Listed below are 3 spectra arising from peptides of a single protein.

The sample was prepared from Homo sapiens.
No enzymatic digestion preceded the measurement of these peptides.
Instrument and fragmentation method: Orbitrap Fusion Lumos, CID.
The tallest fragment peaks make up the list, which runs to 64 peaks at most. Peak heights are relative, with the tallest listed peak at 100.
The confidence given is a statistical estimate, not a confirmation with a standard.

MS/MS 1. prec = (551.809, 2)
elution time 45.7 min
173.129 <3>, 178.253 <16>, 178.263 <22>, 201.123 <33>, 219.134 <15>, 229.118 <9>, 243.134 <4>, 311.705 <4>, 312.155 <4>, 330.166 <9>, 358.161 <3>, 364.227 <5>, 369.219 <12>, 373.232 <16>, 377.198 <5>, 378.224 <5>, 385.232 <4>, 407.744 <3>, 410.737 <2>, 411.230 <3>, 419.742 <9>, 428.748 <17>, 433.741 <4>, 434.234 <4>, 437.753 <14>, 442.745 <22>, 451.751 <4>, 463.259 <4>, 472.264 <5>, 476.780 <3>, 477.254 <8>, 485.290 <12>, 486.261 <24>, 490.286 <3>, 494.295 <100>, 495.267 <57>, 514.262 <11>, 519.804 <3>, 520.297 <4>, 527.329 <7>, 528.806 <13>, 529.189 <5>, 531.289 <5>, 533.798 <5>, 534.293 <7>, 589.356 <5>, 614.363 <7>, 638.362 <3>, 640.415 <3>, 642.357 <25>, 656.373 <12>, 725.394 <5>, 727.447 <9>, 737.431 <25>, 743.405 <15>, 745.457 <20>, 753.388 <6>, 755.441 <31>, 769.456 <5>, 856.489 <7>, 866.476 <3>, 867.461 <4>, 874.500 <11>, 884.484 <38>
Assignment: DLERKIESL
Confidence: firm
Labelled peaks:
173.129 <3> unknown, 178.253 <16> unknown, 178.263 <22> unknown, 201.123 <33> a2, 219.134 <15> y2, 229.118 <9> b2, 243.134 <4> internal-LE, 311.705 <4> unknown, 312.155 <4> unknown, 330.166 <9> a3, 358.161 <3> b3, 364.227 <5> y6-18^2+, 369.219 <12> b6-18^2+, 373.232 <16> y6^2+, 377.198 <5> unknown, 378.224 <5> b6^2+, 385.232 <4> unknown, 407.744 <3> unknown, 410.737 <2> unknown, 411.230 <3> unknown, 419.742 <9> unknown, 428.748 <17> y7-18^2+, 433.741 <4> b7-18^2+, 434.234 <4> b7-17^2+, 437.753 <14> y7^2+, 442.745 <22> b7^2+, 451.751 <4> unknown, 463.259 <4> unknown, 472.264 <5> unknown, 476.780 <3> unknown, 477.254 <8> b8-18^2+, 485.290 <12> y8-18^2+, 486.261 <24> b8^2+, 490.286 <3> unknown, 494.295 <100> y8^2+, 495.267 <57> unknown, 514.262 <11> b4, 519.804 <3> unknown, 520.297 <4> unknown, 527.329 <7> internal-LERK, 528.806 <13> unknown, 529.189 <5> unknown, 531.289 <5> unknown, 533.798 <5> unknown, 534.293 <7> unknown, 589.356 <5> y5, 614.363 <7> a5, 638.362 <3> unknown, 640.415 <3> unknown, 642.357 <25> b5, 656.373 <12> unknown, 725.394 <5> unknown, 727.447 <9> y6-18, 737.431 <25> b6-18, 743.405 <15> unknown, 745.457 <20> y6, 753.388 <6> unknown, 755.441 <31> b6, 769.456 <5> unknown, 856.489 <7> y7-18, 866.476 <3> b7-18, 867.461 <4> b7-17, 874.500 <11> y7, 884.484 <38> b7

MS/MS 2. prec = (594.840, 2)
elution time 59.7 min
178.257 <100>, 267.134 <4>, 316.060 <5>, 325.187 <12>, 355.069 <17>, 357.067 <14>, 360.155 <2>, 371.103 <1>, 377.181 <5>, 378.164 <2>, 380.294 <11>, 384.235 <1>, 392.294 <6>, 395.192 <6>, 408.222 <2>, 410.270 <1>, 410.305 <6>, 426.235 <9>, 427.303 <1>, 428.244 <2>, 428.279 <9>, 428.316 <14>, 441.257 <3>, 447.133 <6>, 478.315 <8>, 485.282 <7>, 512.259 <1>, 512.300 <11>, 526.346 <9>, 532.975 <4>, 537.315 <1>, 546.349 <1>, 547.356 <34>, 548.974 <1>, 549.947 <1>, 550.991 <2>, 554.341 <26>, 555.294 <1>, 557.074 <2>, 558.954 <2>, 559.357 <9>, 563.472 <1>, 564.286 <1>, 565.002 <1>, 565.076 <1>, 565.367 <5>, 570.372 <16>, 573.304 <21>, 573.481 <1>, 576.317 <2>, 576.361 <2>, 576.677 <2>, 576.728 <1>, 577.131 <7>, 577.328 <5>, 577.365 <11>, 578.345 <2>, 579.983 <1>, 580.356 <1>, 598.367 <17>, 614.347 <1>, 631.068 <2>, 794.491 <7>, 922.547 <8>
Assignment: NRITIPVQTF
Confidence: firm
Labelled peaks:
178.257 <100> unknown, 267.134 <4> y2, 316.060 <5> unknown, 325.187 <12> unknown, 355.069 <17> unknown, 357.067 <14> unknown, 360.155 <2> unknown, 371.103 <1> unknown, 377.181 <5> y3-18, 378.164 <2> y3-17, 380.294 <11> unknown, 384.235 <1> b3, 392.294 <6> unknown, 395.192 <6> y3, 408.222 <2> unknown, 410.270 <1> unknown, 410.305 <6> unknown, 426.235 <9> unknown, 427.303 <1> unknown, 428.244 <2> unknown, 428.279 <9> unknown, 428.316 <14> unknown, 441.257 <3> unknown, 447.133 <6> unknown, 478.315 <8> unknown, 485.282 <7> b4, 512.259 <1> unknown, 512.300 <11> b9^2+, 526.346 <9> unknown, 532.975 <4> unknown, 537.315 <1> unknown, 546.349 <1> unknown, 547.356 <34> unknown, 548.974 <1> unknown, 549.947 <1> unknown, 550.991 <2> unknown, 554.341 <26> unknown, 555.294 <1> unknown, 557.074 <2> unknown, 558.954 <2> unknown, 559.357 <9> unknown, 563.472 <1> unknown, 564.286 <1> unknown, 565.002 <1> unknown, 565.076 <1> unknown, 565.367 <5> unknown, 570.372 <16> a5, 573.304 <21> y5-18, 573.481 <1> unknown, 576.317 <2> unknown, 576.361 <2> unknown, 576.677 <2> unknown, 576.728 <1> unknown, 577.131 <7> unknown, 577.328 <5> unknown, 577.365 <11> unknown, 578.345 <2> unknown, 579.983 <1> unknown, 580.356 <1> b5-18, 598.367 <17> b5, 614.347 <1> unknown, 631.068 <2> unknown, 794.491 <7> b7, 922.547 <8> b8

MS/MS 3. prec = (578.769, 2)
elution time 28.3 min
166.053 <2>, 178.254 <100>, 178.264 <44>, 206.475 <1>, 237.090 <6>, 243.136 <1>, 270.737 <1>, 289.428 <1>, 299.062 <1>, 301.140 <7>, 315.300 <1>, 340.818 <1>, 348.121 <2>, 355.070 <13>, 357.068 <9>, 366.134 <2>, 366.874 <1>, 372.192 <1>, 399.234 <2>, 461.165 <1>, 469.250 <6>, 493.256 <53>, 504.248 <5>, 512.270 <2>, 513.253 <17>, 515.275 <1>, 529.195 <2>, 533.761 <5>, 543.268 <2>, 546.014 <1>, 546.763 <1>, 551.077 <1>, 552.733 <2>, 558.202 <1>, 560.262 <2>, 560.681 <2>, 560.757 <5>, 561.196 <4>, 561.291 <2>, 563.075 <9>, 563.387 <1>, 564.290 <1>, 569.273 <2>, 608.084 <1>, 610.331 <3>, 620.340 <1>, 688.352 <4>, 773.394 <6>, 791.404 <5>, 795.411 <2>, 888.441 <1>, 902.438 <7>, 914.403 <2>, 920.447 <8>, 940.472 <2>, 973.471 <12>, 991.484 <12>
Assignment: EIRTQYEAM(+15.99)
Confidence: firm
Labelled peaks:
166.053 <2> y1, 178.254 <100> unknown, 178.264 <44> unknown, 206.475 <1> unknown, 237.090 <6> y2, 243.136 <1> b2, 270.737 <1> unknown, 289.428 <1> unknown, 299.062 <1> unknown, 301.140 <7> unknown, 315.300 <1> unknown, 340.818 <1> unknown, 348.121 <2> y3-18, 355.070 <13> unknown, 357.068 <9> unknown, 366.134 <2> y3, 366.874 <1> unknown, 372.192 <1> unknown, 399.234 <2> b3, 461.165 <1> unknown, 469.250 <6> unknown, 493.256 <53> unknown, 504.248 <5> unknown, 512.270 <2> unknown, 513.253 <17> unknown, 515.275 <1> unknown, 529.195 <2> y4, 533.761 <5> unknown, 543.268 <2> unknown, 546.014 <1> unknown, 546.763 <1> unknown, 551.077 <1> unknown, 552.733 <2> unknown, 558.202 <1> unknown, 560.262 <2> unknown, 560.681 <2> unknown, 560.757 <5> unknown, 561.196 <4> unknown, 561.291 <2> unknown, 563.075 <9> unknown, 563.387 <1> unknown, 564.290 <1> unknown, 569.273 <2> unknown, 608.084 <1> unknown, 610.331 <3> b5-18, 620.340 <1> unknown, 688.352 <4> unknown, 773.394 <6> b6-18, 791.404 <5> b6, 795.411 <2> unknown, 888.441 <1> unknown, 902.438 <7> b7-18, 914.403 <2> y7, 920.447 <8> b7, 940.472 <2> unknown, 973.471 <12> b8-18, 991.484 <12> b8

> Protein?
Glial fibrillary acidic protein (GFAP, P14136).

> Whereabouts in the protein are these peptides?
DLERKIESL (185-193), EIRTQYEAM (237-245), NRITIPVQTF (375-384).

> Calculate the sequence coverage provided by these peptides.
28/432 residues (6%).